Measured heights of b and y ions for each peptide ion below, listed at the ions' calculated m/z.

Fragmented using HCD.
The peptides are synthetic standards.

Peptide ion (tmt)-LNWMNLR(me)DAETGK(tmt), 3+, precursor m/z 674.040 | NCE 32
343.254	72	b1
376.276	41	y1
433.297	65	y2
457.297	41	b2
510.288	9	y7^2
534.345	100	y3
566.830	15	y8^2
586.334	25	b7^2
643.377	52	b3
643.847	67	b8^2
663.387	51	y4
689.372	15	y10^2
734.425	67	y5
743.887	30	b10^2
774.417	23	b4
782.411	10	y11^2
839.433	45	y12^2
849.452	54	y6
888.460	41	b5
1001.544	11	b6

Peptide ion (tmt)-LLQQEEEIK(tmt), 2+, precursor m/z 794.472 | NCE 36
343.254	100	b1
376.276	74	y1
456.338	67	b2
489.360	52	y2
584.397	55	b3
618.402	31	y3
712.456	32	b4
747.445	37	y4
841.498	34	b5
876.488	38	y5
970.541	29	b6
1004.546	35	y6
1099.583	56	b7
1132.605	43	y7
1212.667	30	b8
1245.689	54	y8

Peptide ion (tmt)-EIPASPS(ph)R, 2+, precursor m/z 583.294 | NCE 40
175.119	52	y1
359.213	100	b1
472.297	82	b2
569.350	8	b3
640.387	37	b4
727.419	50	b5

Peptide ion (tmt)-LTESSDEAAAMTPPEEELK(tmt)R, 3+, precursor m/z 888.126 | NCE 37
175.119	25	y1
343.254	24	b1
387.755	14	y4^2
444.302	13	b2
452.277	14	y5^2
565.324	15	y7^2
573.345	28	b3
613.851	100	y8^2
645.461	8	y3
660.377	16	b4
664.375	17	y9^2
729.895	7	y10^2
747.409	24	b5
765.413	7	y11^2
836.451	6	y13^2
862.436	57	b6
903.546	7	y5
991.478	42	b7
1062.515	31	b8
1129.641	29	y7
1133.552	33	b9
1204.589	25	b10
1226.694	78	y8
1327.742	7	y9

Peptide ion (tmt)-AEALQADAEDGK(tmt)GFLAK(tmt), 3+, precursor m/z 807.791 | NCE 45
301.207	41	b1
376.276	35	y1
430.250	100	b2
447.313	28	y2
501.287	90	b3
560.397	17	y3
589.887	17	y7^2
614.371	45	b4
647.400	3	y8^2
707.465	9	y4
742.430	32	b5
747.440	5	y10^2
764.487	19	y5
804.953	1	y11^2
813.467	10	b6
829.443	2	b12^2
857.954	2	b13^2
928.494	29	b7
999.531	6	b8
1128.573	4	b9
1178.766	4	y7
1243.600	8	b10
1300.622	2	b11
1608.900	1	y11

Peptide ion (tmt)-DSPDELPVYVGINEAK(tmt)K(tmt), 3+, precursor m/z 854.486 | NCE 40
345.197	31	b1
367.270	2	y2^2
376.276	20	y1
402.789	9	y3^2
432.229	24	b2
467.310	3	y4^2
524.332	7	y5^2
580.874	5	y6^2
609.385	11	y7^2
644.309	57	b4
658.919	7	y8^2
733.534	12	y2
740.450	8	y9^2
773.352	100	b5
789.985	1	y10^2
804.571	15	y3
838.511	9	y11^2
886.436	85	b6
933.613	8	y4
959.574	2	y13^2
983.488	9	b7
1047.656	19	y5
1082.557	22	b8
1093.591	1	b16^2
1160.740	6	y6
1217.762	24	y7
1245.620	7	b9
1316.830	9	y8
1344.688	3	b10
1401.710	2	b11
1479.894	7	y9
1578.962	1	y10
1676.015	6	y11